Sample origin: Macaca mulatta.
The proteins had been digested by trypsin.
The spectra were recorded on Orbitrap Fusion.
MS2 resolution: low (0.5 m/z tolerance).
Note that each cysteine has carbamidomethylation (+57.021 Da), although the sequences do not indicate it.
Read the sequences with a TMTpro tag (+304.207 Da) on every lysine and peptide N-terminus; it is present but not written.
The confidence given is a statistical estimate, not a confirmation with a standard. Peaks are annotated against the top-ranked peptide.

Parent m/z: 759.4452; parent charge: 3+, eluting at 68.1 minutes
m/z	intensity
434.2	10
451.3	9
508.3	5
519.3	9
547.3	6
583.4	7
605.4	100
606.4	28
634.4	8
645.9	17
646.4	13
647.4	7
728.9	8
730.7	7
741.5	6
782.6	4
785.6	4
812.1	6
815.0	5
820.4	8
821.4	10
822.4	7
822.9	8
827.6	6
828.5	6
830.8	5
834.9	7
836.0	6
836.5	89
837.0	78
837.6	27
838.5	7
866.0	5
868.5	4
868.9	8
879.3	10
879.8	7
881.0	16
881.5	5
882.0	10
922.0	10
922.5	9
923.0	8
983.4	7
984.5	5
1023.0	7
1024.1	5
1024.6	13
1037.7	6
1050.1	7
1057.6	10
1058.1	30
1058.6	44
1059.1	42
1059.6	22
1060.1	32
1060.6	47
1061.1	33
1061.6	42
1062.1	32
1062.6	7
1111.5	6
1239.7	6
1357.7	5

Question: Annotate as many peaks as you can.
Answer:
434.2	b1
451.3	y1
508.3	y2
519.3	a2 or y4(2+)
547.3	b2
583.4	y5(2+)
605.4	y3
634.4	b3
728.9	y7(2+)
820.4	b4
836.5	b8(2+)
922.0	y10(2+)
983.4	b5
984.5	b5 isotope
1037.7	y4
1111.5	b6
1239.7	b7

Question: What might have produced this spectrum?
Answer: ELSWYQQKPGK [near certain, 99%]

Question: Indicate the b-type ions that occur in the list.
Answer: b1, b2, b3, b4, b5, b6, b7 and b8.

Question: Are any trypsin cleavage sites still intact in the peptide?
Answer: It has none.

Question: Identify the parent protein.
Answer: Ig-like domain-containing protein (A0A5F7ZD63), residues 41 to 51 (other genes whose proteins hold it: 1).